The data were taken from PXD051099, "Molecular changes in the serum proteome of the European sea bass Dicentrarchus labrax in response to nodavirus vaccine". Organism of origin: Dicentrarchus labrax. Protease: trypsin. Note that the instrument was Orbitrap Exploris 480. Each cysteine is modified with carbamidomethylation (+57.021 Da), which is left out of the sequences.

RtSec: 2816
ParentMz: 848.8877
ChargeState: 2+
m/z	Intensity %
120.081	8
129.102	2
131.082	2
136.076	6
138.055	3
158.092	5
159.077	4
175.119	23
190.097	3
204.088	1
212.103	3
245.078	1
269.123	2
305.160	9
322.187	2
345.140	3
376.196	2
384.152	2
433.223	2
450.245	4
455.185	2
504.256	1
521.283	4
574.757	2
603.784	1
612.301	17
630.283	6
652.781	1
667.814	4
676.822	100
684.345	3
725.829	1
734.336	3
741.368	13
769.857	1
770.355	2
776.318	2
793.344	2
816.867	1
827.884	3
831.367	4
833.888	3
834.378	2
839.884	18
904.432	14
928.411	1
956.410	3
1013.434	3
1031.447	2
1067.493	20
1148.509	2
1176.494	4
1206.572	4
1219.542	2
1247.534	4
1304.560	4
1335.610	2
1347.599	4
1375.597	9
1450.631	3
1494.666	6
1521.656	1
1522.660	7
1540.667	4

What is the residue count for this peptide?
The peptide has 15 residues.

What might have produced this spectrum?
#1 ASADERYYGYAGAFR (confidence 99%)

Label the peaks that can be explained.
175.119 y1
322.187 y2
450.245 y4
521.283 y5
684.345 y6
741.368 y7
904.432 y8
1067.493 y9
612.301 y10^2
676.822 y11^2
734.336 y12^2
769.857 y13^2
159.077 b2
345.140 b4
630.283 b6
793.344 b7
956.410 b8
1013.434 b9
1176.494 b10
1247.534 b11
1304.560 b12
652.781 b12^2
1375.597 b13
1522.660 b14
158.092 y1-NH3
305.160 y2-NH3
376.196 y3-NH3
433.223 y4-NH3
504.256 y5-NH3
1206.572 y10-NH3
603.784 y10-NH3^2
1335.610 y11-NH3
667.814 y11-H2O^2
1450.631 y12-NH3
725.829 y12-NH3^2
212.103 b3-H2O
776.318 b7-NH3
131.082 a2
928.411 a8
1219.542 a11
1347.599 a13
1494.666 a14
839.884 prec-H2O^2
245.078 int. DE
120.081 imm(F)
136.076 imm(Y)
770.355 y13^2 iso1

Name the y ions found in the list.
y1, y2, y4, y5, y6, y7, y8, y9, y10, y11, y12 and y13.

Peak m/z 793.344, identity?
m/z 793.344 is b7: the first 7 residues (ASADERY), charge 1+.

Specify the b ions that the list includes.
b2, b4, b6, b7, b8, b9, b10, b11, b12, b13 and b14.